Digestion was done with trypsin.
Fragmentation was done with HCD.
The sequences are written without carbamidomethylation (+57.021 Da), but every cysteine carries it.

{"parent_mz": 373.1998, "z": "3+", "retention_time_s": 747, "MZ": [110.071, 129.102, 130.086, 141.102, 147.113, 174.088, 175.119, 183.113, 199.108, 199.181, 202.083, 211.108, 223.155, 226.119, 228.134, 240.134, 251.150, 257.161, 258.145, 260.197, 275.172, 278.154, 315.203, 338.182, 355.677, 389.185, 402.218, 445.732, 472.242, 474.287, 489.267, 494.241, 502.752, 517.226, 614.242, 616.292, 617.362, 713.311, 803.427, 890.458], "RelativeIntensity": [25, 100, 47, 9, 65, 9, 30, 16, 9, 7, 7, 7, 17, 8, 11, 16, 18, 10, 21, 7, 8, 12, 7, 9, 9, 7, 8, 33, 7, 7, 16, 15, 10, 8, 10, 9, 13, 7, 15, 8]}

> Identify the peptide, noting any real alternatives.
LNSGEKDVQK
P(correct): 0.99
Could also be: n/a

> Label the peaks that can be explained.
mz,ion
129.102,y_1-H2O
130.086,y_1-NH3
147.113,y_1
174.088,NS-CO internal
202.083,NS internal
211.108,b_2-NH3
228.134,b_2
257.161,y_2-H2O
258.145,y_2-NH3
275.172,y_2
402.218,y_7++
445.732,y_8++
472.242,y_4-NH3
489.267,y_4
494.241,y_9-NH3++
502.752,y_9++
617.362,y_5
803.427,y_7
890.458,y_8

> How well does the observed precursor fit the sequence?
The error is +0.1 ppm relative to the theoretical m/z of 373.1998.